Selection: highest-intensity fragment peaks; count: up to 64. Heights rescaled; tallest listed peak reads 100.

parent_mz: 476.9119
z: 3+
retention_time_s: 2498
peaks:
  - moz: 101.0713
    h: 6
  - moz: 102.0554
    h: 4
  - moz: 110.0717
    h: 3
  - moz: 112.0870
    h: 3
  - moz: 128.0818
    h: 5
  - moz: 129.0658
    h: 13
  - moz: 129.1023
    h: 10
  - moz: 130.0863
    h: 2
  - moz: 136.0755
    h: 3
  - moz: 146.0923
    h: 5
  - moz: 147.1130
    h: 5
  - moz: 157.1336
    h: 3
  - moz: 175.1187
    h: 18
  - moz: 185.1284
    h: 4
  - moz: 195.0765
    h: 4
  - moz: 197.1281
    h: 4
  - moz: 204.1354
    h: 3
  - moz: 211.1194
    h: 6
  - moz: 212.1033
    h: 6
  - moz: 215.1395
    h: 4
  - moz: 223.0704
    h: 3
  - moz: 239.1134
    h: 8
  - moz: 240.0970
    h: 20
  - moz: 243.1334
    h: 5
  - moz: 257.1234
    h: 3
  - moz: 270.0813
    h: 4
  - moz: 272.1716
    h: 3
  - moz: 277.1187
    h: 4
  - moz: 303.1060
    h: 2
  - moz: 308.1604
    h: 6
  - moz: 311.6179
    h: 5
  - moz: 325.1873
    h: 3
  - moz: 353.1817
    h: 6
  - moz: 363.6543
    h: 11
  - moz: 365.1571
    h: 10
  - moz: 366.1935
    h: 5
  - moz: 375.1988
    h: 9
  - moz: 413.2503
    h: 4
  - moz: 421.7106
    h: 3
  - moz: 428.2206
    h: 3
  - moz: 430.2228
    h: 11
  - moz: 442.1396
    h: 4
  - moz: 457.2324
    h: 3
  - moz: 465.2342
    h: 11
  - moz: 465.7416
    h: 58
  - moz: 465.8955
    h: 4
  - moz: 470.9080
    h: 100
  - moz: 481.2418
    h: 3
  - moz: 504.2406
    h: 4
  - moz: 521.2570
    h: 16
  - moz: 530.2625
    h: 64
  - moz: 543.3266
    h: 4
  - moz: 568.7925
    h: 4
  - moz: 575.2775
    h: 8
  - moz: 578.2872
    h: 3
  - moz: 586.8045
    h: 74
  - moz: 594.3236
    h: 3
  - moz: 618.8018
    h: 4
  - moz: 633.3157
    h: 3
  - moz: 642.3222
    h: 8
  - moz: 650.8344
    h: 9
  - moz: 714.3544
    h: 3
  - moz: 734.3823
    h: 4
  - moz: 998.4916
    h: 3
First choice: QQLEAQRAEAER
ID confidence: confident
Elemental formula: C57H97N21O22
Share of listed intensity explained: 72%
Protein match: Homer protein homolog 3 (HOMER3, Q9NSC5)
Position in protein: 215-226
Species: Homo sapiens
Ions assigned: 101.0713 a1, 102.0554 immonium E, 112.0870 immonium R-NH3, 175.1187 y1, 215.1395 int(LE-CO), 239.1134 b2-H2O, 240.0970 b2-NH3, 243.1334 int(LE), 257.1234 b2, 353.1817 b3-NH3, 366.1935 y6++, 375.1988 y3, 421.7106 y7-NH3++, 430.2228 y7++, 457.2324 y8-NH3++, 465.7416 y8++, 470.9080 parent-H2O+++, 481.2418 b4-H2O, 504.2406 y4, 521.2570 y9-H2O++, 530.2625 y9++, 575.2775 y5, 578.2872 y10-NH3++, 586.8045 y10++, 618.8018 b11-H2O++, 642.3222 y11-NH3++, 650.8344 y11++, 714.3544 y6-NH3

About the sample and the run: Taxon: Homo sapiens. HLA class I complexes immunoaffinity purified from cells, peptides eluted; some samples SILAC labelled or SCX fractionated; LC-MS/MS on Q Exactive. The sample: strain: HCC1143; material: cells; extract: HLA class I bound peptides (immunoprecipitation); method: Q Exactive. Fragmentation type: HCD.